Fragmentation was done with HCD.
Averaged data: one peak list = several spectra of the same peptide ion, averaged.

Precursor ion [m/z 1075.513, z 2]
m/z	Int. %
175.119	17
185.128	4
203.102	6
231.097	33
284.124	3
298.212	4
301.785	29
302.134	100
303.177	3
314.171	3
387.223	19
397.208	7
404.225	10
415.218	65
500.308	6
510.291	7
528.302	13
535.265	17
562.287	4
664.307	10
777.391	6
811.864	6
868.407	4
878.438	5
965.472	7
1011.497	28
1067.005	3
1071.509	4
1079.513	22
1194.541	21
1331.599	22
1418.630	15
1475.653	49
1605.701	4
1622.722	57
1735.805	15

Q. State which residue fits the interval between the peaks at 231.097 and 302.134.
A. The peaks are 71.037 apart, matching alanine (A) with residue mass 71.037.

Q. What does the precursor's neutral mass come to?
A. Evaluating 2 × (m/z − 1.00728) gives 2149.011 Da.

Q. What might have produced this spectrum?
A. TEALIFGSHDNSTLEMTQR
Reliability: 0.99

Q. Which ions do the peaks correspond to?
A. y(1) (175.119), y(2) (303.177), y(3) (404.225), y(4) (535.265), y(5) (664.307), y(6) (777.391), y(7) (878.438), y(8) (965.472), y(9) (1079.513), y(10) (1194.541), y(11) (1331.599), y(12) (1418.630), y(13) (1475.653), y(14) (1622.722), y(14)^2 (811.864), y(15) (1735.805), y(15)^2 (868.407), b(2) (231.097), b(3) (302.134), b(4) (415.218), b(5) (528.302), b(10) (1071.509), y(14)-NH3 (1605.701), b(3)-H2O (284.124), b(4)-H2O (397.208), b(5)-H2O (510.291), a(2) (203.102), a(4) (387.223), a(5) (500.308), precursor-NH3^2 (1067.005), int AL (185.128), int ALI (298.212), int EAL (314.171)

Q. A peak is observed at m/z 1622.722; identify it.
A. For m/z 1622.722, the assignment is y(14): the last 14 residues (FGSHDNSTLEMTQR), charge 1+.

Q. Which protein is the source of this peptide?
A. Phosphotransferase RcsD (rcsD, P39838), residues 109 to 127.

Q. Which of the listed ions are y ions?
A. y1, y2, y3, y4, y5, y6, y7, y8, y9, y10, y11, y12, y13, y14 and y15.